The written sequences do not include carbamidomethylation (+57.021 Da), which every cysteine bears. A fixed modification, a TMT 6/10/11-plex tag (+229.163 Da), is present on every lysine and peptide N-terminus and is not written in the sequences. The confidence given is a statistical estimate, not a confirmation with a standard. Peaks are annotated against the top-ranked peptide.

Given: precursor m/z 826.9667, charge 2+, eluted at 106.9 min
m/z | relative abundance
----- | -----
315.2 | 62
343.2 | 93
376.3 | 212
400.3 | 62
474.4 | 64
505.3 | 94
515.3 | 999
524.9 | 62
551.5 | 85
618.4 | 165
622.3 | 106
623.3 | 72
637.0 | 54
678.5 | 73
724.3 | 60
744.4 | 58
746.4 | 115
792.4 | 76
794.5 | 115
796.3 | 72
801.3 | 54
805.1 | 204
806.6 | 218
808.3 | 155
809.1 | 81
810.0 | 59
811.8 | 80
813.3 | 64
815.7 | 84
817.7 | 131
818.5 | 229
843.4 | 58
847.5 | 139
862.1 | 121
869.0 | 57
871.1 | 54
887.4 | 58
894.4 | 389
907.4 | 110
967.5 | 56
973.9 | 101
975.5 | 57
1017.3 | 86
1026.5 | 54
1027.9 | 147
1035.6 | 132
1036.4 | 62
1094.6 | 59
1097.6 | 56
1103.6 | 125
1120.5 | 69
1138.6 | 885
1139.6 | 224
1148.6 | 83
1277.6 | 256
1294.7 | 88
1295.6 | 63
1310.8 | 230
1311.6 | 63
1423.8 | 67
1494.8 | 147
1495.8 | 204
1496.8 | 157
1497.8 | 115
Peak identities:
ion	m/z
y1 +K	376.3
y2 +E	505.3
y3 +L	618.4
y4 +Q	746.4
y5 +T	847.5
y6 +Q	975.5
y7 +Y	1138.6
y9 +GD	1310.8
b1 +L	343.2
b2 +G	400.3
b3 +D	515.3
b4 +Y	678.5
b5 +Q	806.6
b6 +T	907.4
b7 +Q	1035.6
b8 +L	1148.6
b9 +E	1277.6
a1	315.2
b7 isotope	1036.4
y7 isotope	1139.6
y9 isotope	1311.6
Plausible peptides:
1. LGDYQTQLEK (0.99)
Mods: only the fixed ones
Molecular formula: C68[13C]8H123N15[15N]2O23
Monoisotopic mass: 1651.9187 Da
Matched intensity: 50%
Cleavages seen: 9 of 9
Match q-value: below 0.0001
Protein match: Utrophin (UTRN, P46939)
Taxon: Homo sapiens
Measured neutral mass: 1651.919 Da
Residues the ladder does not order: none

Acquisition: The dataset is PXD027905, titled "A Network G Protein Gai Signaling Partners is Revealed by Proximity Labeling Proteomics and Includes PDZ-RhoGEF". The sample was obtained from Homo sapiens. Proteins were proteolysed with trypsin. Acquisition details: instrument Orbitrap Fusion, fragmentation CID. MS2 resolution: low (0.5 m/z tolerance).